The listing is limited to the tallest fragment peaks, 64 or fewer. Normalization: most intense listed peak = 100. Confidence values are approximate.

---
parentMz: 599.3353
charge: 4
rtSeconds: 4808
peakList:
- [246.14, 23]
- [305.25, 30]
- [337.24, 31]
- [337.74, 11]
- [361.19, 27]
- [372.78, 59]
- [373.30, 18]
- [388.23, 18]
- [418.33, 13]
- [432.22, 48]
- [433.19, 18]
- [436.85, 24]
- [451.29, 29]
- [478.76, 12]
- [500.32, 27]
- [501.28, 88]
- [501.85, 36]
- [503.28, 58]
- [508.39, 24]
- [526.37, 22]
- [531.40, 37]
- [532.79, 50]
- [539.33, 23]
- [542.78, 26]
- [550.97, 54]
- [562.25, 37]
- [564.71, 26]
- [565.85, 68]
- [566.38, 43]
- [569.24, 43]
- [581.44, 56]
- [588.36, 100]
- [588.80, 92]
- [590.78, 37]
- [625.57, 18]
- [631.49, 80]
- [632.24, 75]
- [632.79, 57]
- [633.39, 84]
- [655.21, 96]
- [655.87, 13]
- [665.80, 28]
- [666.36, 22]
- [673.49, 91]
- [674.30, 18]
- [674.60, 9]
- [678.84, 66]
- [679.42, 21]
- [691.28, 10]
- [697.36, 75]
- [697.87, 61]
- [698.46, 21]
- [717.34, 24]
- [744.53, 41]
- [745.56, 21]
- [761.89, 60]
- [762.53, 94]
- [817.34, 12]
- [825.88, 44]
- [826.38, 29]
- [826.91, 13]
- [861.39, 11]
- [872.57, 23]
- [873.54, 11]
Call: (+304.21)-LLAAAQEEAEK(+304.21)EAADAR (99%)
Molecular formula: C90[13C]14H174N24[15N]4O35; Share of listed intensity explained: 31%; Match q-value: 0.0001; Source protein: Peptide chain release factor 1 (prfA, A0A291QG51); Position in protein: 280-296; Protein's organism: Streptomyces formicae
Marked peaks: {"b4": 673.49, "y10^2": 697.36, "b8^2": 565.85, "y11^2": 761.89, "y5": 503.28, "y9^2": 632.79, "y4": 432.22, "y12^2": 825.88, "b5": 744.53, "b2": 531.40, "b10^2": 665.80, "y3": 361.19, "b6": 872.57, "y2": 246.14, "b5 13C": 745.56, "b4 13C": 674.30, "y4 13C": 433.19, "b1": 418.33, "b6 13C": 873.54, "y13^2": 861.39}

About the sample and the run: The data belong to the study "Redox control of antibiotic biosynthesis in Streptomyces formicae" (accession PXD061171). Organism of origin: Streptomyces formicae. The sample was digested using trypsin. Acquisition details: instrument Orbitrap Eclipse, fragmentation CID. Low-resolution MS/MS; allow 0.5 m/z on fragment masses.